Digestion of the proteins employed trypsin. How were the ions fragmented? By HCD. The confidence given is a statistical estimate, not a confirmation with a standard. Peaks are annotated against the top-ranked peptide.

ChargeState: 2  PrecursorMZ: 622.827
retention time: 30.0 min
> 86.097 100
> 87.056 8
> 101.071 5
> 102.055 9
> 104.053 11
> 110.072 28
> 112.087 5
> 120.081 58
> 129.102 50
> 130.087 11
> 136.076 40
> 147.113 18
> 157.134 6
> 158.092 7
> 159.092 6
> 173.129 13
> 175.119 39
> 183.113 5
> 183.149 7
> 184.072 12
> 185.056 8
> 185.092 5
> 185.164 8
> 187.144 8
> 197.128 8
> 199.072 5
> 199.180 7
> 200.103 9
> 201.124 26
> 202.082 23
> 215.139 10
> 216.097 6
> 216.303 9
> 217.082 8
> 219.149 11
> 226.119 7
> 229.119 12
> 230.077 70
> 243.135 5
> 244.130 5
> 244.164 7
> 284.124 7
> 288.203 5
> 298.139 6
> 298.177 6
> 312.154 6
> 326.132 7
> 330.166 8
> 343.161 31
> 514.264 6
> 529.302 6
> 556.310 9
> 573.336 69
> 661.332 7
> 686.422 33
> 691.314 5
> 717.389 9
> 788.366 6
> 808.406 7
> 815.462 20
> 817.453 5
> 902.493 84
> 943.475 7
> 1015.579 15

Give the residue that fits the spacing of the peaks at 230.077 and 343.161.
The peaks are 113.084 apart, matching leucine or isoleucine (L/I) with residue mass 113.084.

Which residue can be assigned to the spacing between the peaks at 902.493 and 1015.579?
Gap: 113.086 | Match: leucine or isoleucine (L/I) | Residue mass: 113.084

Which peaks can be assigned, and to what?
y1 (175.12), y2 (288.20), y5 (573.34), y6 (686.42), y7 (815.46), y8 (902.49), y9 (1015.58), b2 (230.08), b3 (343.16), y1-NH3 (158.09), y5-NH3 (556.31), b3-NH3 (326.13), a1 (87.06), a2 (202.08), int. IS-CO (173.13), int. IS-H2O (183.11), int. SE-H2O (199.07), int. IS (201.12), int. EL-CO (215.14), int. SE (217.08), int. DI (229.12), int. EL (243.14), int. ISE-H2O (312.15), int. ISE (330.17), imm L/I (86.10), imm E (102.06), imm R-NH3 (112.09)

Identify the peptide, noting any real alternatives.
NDISELPTSLR (prob. 99%)

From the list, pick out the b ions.
b2 and b3.

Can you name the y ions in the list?
y1, y2, y5, y6, y7, y8 and y9.

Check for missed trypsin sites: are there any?
No, none.

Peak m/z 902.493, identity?
m/z 902.493 corresponds to y8, i.e. the last 8 residues (SELPTSLR), charge 1+.